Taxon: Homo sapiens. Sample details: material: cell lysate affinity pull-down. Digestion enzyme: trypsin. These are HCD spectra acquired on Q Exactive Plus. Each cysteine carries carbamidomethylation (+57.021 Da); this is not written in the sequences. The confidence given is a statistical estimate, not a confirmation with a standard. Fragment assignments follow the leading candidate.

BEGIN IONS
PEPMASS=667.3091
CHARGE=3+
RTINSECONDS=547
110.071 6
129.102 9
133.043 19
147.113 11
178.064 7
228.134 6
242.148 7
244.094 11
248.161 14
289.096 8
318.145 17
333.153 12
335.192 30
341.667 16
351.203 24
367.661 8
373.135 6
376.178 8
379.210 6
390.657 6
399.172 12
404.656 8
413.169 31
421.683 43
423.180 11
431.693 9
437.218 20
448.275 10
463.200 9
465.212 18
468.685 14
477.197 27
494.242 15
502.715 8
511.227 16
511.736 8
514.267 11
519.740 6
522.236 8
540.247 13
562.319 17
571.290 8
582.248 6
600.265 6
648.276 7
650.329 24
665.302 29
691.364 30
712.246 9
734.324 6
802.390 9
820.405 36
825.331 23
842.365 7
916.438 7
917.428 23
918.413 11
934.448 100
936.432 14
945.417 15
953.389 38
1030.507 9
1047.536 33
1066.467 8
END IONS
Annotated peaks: 147.113 [y1] | 248.161 [y2] | 335.192 [y3] | 448.275 [y4] | 562.319 [y5] | 691.364 [y6] | 820.405 [y7] | 934.448 [y8] | 1047.536 [y9] | 242.148 [b2] | 379.210 [b3] | 494.242 [b4] | 665.302 [b6] | 333.153 [b6++] | 825.331 [b7] | 413.169 [b7++] | 953.389 [b8] | 477.197 [b8++] | 1066.467 [b9] | 129.102 [y1-H2O] | 802.390 [y7-H2O] | 916.438 [y8-H2O] | 917.428 [y8-NH3] | 1030.507 [y9-NH3] | 648.276 [b6-NH3] | 404.656 [b7-NH3++] | 468.685 [b8-NH3++] | 582.248 [b10-NH3++] | 918.413 [b16-H2O++] | 228.134 [int(LN)] | 244.094 [int(NE)] | 289.096 [int(CQ)] | 373.135 [int(NEE)] | 110.071 [imm. H] | 133.043 [imm. C(cam)]
Assignment: IQHN[+0.9840]GNCQLNEENLSTK
Confidence in the match: probable
PTMs: deamidation on N4
Formula: C80H130N26O32S
Monoisotopic mass: 1998.9065 Da
Intensity explained: 63%
Bonds covered: 14 of 16
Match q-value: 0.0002
Source protein: Splicing regulatory glutamine/lysine-rich protein 1 (SREK1, Q8WXA9)
Organism: Homo sapiens